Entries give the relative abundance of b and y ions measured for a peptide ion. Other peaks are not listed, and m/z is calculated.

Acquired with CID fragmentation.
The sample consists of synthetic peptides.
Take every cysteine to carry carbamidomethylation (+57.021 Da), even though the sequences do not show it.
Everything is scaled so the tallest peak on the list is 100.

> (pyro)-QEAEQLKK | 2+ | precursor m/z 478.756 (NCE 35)
147.11; 35 (y_1)
241.08; 22 (b_2)
258.68; 6 (y_4 2+)
275.21; 33 (y_2)
312.12; 51 (b_3)
323.20; 5 (y_5 2+)
358.72; 100 (y_6 2+)
388.29; 48 (y_3)
405.70; 9 (b_7 2+)
423.24; 12 (y_7 2+)
441.16; 46 (b_4)
516.35; 77 (y_4)
569.22; 47 (b_5)
645.39; 35 (y_5)
682.30; 55 (b_6)
716.43; 19 (y_6)
810.40; 16 (b_7)

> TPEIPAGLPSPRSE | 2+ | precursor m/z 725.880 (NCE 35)
328.15; 14 (b_3)
441.23; 20 (b_4)
488.25; 3 (y_4)
505.77; 5 (y_10 2+)
562.31; 3 (y_11 2+)
609.32; 2 (b_6)
652.35; 1 (b_13 2+)
666.35; 1 (b_7)
672.33; 29 (y_6)
675.36; 4 (y_13 2+)
779.43; 11 (b_8)
785.42; 2 (y_7)
842.44; 6 (y_8)
913.47; 2 (y_9)
963.51; 2 (b_10)
1010.53; 100 (y_10)
1123.61; 3 (y_11)
1252.65; 2 (y_12)

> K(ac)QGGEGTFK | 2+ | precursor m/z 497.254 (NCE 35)
147.11; 1 (y_1)
294.18; 3 (y_2)
299.17; 35 (b_2)
300.14; 4 (b_6 2+)
356.19; 3 (b_3)
395.23; 2 (y_3)
413.21; 1 (b_4)
424.20; 2 (b_8 2+)
452.25; 7 (y_4)
542.26; 2 (b_5)
581.29; 1 (y_5)
638.31; 5 (y_6)
695.34; 100 (y_7)
700.33; 2 (b_7)
823.39; 6 (y_8)
847.39; 6 (b_8)

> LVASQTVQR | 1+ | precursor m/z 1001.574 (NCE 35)
284.20; 7 (b_3)
303.18; 23 (y_2)
371.23; 25 (b_4)
402.25; 75 (y_3)
499.29; 49 (b_5)
503.29; 97 (y_4)
600.34; 97 (b_6)
631.35; 61 (y_5)
699.40; 100 (b_7)
718.38; 89 (y_6)
789.42; 80 (y_7)
827.46; 39 (b_8)
888.49; 25 (y_8)